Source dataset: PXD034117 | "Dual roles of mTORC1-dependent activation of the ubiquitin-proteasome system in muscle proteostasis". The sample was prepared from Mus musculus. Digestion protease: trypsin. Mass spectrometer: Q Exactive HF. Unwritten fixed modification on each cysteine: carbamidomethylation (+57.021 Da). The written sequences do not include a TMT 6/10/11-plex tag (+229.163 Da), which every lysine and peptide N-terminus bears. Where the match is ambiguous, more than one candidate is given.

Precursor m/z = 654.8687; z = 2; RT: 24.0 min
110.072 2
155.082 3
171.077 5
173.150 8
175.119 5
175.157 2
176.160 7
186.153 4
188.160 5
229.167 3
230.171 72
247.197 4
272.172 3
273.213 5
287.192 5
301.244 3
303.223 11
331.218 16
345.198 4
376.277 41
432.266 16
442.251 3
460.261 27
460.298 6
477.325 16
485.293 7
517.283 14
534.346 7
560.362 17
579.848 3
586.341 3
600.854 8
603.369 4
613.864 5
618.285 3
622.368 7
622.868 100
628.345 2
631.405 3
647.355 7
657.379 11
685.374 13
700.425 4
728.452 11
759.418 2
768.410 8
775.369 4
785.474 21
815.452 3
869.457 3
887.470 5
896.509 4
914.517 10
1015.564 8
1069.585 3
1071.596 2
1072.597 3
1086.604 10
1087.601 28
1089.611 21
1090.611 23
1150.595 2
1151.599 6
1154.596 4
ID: TEGPAM[+15.9949]TK, probability 0.99
Monoisotopic mass: 1307.7161 Da; Precursor mass error: +5.2 ppm; Explained intensity: 62%; Bond coverage: 6 of 7; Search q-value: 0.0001; Protein match: Periostin (Postn, Q62009); Residues: 697-704; Protein's organism: Mus musculus; Neutral mass: 1307.723 Da
Explained peaks:
230.171: tag ion
303.223: a1
331.218: b1
376.277: y1
432.266: a2
442.251: b2-H2O
460.261: b2
460.298: y2-NH3
477.325: y2
517.283: b3
560.362: y3-CH4SO
622.868: prec-CH4SO^2+
657.379: a5
685.374: b5
728.452: y5-CH4SO
768.410: b6-CH4SO
785.474: y6-CH4SO
869.457: b7-CH4SO
914.517: y7-CH4SO